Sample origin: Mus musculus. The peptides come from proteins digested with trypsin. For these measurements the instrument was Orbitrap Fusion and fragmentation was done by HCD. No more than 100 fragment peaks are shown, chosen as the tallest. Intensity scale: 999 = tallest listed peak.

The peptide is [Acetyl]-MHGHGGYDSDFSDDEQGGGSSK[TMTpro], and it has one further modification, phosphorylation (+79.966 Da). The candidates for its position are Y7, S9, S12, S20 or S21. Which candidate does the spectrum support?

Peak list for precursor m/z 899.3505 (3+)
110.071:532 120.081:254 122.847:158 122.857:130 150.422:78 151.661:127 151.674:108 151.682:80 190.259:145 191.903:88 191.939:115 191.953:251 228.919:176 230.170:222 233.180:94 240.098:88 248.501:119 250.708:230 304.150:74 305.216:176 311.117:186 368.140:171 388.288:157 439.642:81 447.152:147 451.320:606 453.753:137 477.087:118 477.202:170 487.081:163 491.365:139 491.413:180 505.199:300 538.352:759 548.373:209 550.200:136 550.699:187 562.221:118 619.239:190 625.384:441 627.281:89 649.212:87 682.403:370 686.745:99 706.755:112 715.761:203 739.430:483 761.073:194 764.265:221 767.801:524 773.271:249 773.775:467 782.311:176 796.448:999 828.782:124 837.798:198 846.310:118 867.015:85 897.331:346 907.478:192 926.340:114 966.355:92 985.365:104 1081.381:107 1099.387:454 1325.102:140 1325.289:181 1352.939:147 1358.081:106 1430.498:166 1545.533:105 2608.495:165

A modification at S12 accounts for b10(2+) at 550.200 and b10 at 1099.387, whereas one at S9 does not. Localization to S12 is in line with b7 at 782.311, b8 at 897.331 and b10 at 1099.387; localization to Y7 is not. The evidence from y3 at 625.384, y5 at 739.430 and y6 at 796.448 fits S12 and not S20. The residue carrying it is S12: [Acetyl]-MHGHGGYDSDFS[Phospho]DDEQGGGSSK[TMTpro].

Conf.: 99%
Explained peaks:
| m/z | ion |
|---|---|
| 110.07 | Imm-H |
| 120.08 | Imm-F |
| 305.22 | intact tag |
| 311.12 | b2 |
| 368.14 | b3 |
| 451.32 | y1 |
| 453.75 | y7-H2O(2+) |
| 477.20 | a4 |
| 505.20 | b4 |
| 538.35 | y2 |
| 550.20 | b10(2+) |
| 550.70 | b10(2+) M+1 |
| 562.22 | b5 |
| 619.24 | b6 |
| 625.38 | y3 |
| 682.40 | y4 |
| 715.76 | b13-H3PO4(2+) |
| 739.43 | y5 |
| 773.27 | b14-H3PO4(2+) |
| 782.31 | b7 |
| 796.45 | y6 |
| 837.80 | b15-H3PO4(2+) |
| 897.33 | b8 |
| 907.48 | y7-NH3 |
| 966.36 | b9-H2O |
| 1081.38 | b10-H2O |
| 1099.39 | b10 |
| 1430.50 | b13-H3PO4 |
| 1545.53 | b14-H3PO4 |